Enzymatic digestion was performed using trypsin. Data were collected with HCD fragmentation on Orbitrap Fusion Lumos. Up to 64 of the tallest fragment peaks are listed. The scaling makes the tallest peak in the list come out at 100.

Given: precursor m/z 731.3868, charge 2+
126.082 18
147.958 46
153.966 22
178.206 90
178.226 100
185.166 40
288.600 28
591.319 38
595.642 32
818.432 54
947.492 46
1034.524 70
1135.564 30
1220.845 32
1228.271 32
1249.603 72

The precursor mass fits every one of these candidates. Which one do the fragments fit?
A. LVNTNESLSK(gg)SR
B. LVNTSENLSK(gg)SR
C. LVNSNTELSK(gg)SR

Best fit: B
Matched b and y ions stand at 4 for A, 6 for B and 3 for C.

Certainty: secure
Peaks accounted for:
185.166: a(2)
591.319: y(4)
818.432: y(6)
947.492: y(7)
1034.524: y(8)
1135.564: y(9)
1249.603: y(10)